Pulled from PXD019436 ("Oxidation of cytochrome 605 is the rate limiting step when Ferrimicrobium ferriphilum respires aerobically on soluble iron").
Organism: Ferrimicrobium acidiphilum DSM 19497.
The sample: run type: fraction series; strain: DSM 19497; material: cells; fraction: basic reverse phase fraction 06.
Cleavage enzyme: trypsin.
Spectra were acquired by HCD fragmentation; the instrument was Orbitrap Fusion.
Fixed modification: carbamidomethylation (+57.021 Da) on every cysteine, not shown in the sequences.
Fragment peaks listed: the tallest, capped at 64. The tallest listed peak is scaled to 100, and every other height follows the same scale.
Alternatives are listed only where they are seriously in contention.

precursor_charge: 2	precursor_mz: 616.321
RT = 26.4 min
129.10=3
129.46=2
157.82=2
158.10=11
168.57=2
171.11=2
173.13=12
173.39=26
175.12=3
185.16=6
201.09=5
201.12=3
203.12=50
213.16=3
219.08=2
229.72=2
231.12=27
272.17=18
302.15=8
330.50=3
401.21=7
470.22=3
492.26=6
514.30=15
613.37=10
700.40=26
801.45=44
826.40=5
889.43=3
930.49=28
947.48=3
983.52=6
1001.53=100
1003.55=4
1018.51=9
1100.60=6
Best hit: MVAETSVIEPR
Match probability: 0.99
Modified residues: none
Backbone bonds with an ion: 10 of 10
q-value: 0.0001
Protein: NADH-quinone oxidoreductase subunit J (nuoJ, A0A0D8FWL4)
Position in protein: 176-186
Taxon: Ferrimicrobium acidiphilum
Measured neutral mass: 1230.627 Da
Order not shown by the fragments: none
Peak labels:
129.10=3 "?"
129.46=2 "?"
157.82=2 "?"
158.10=11 "?"
168.57=2 "?"
171.11=2 "VA internal"
173.13=12 "?"
173.39=26 "?"
175.12=3 "y1"
185.16=6 "VI-CO internal"
201.09=5 "AE internal"
201.12=3 "?"
203.12=50 "a2"
213.16=3 "VI internal"
219.08=2 "?"
229.72=2 "?"
231.12=27 "b2"
272.17=18 "y2"
302.15=8 "b3"
330.50=3 "?"
401.21=7 "y3"
470.22=3 "?"
492.26=6 "y9-H2O 2+"
514.30=15 "y4"
613.37=10 "y5"
700.40=26 "y6"
801.45=44 "y7"
826.40=5 "?"
889.43=3 "?"
930.49=28 "y8"
947.48=3 "?"
983.52=6 "y9-H2O"
1001.53=100 "y9"
1003.55=4 "?"
1018.51=9 "?"
1100.60=6 "y10"